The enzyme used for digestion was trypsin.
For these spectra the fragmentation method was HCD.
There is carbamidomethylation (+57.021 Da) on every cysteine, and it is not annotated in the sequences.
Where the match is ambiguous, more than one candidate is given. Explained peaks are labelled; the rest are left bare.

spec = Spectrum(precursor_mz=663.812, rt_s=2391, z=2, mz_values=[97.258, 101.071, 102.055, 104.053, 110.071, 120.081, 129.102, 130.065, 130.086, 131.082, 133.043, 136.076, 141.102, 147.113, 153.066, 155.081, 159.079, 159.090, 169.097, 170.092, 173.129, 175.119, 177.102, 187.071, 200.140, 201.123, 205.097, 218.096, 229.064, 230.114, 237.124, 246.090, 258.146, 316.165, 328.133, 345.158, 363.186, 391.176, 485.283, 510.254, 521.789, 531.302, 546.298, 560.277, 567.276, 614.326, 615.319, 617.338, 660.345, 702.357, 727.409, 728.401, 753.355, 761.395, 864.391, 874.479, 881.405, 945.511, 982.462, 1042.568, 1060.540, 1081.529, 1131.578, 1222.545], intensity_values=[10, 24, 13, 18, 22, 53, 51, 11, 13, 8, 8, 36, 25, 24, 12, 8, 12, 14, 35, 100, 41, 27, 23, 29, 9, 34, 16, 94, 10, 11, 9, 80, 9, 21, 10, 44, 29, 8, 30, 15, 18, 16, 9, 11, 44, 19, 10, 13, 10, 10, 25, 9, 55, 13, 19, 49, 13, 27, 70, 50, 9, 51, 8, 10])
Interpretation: no reliable match
Precursor neutral mass: 1325.609 Da